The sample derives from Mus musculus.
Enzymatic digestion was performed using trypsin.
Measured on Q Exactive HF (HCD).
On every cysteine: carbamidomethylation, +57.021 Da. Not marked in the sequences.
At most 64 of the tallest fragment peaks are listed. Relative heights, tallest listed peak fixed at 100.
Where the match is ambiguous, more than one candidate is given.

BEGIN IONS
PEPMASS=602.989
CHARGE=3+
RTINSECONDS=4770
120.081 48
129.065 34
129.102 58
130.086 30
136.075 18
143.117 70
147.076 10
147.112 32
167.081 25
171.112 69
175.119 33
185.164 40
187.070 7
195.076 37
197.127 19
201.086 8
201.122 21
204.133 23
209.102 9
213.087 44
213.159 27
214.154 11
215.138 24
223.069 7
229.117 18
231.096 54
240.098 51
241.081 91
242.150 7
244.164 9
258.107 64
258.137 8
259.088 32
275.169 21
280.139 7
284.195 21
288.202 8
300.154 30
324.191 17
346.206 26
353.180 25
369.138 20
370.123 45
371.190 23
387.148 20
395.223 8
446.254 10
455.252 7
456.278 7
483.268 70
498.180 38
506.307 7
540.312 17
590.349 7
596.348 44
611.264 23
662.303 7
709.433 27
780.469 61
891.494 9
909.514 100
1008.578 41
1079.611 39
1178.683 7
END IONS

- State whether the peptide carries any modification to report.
  None to report.

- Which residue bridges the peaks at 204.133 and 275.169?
  The interval measures 71.036 and matches alanine (A), residue mass 71.037.

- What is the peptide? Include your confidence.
  EEEQLVAVEALIHAAGK (prob. 99%)

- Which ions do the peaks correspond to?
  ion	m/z
int. AG	129.065
y1-H2O+	129.102
y1-NH3+	130.086
int. VA-CO	143.117
y1+	147.112
int. VA	171.112
int. LV-CO	185.164
int. EA	201.086
int. VE-CO	201.122
y2+	204.133
int. HA	209.102
int. LV	213.159
int. QL-CO	214.154
int. VE	229.117
a2+	231.096
int. EQ-H2O	240.098
b2-H2O+	241.081
int. QL	242.150
int. EQ	258.107
b2+	259.088
y3+	275.169
int. HAA	280.139
int. LVA	284.195
int. AVE	300.154
y4+	346.206
int. EQL-H2O	353.180
int. EEQ-H2O	369.138
b3-H2O+	370.123
int. EQL	371.190
int. EEQ	387.148
y9-H2O++	446.254
y5+	483.268
b4-H2O+	498.180
y11++	540.312
y6+	596.348
b5-H2O+	611.264
y7+	709.433
y8+	780.469
y9-H2O+	891.494
y9+	909.514
y10+	1008.578
y11+	1079.611
y12+	1178.683

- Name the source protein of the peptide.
  Protein unc-45 homolog A (Unc45a, Q99KD5), residues 451 to 467.

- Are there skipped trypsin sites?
  No missed sites.

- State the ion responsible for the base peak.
  m/z 909.514 is identified as y9+, representing the last 9 residues (EALIHAAGK), charge 1+.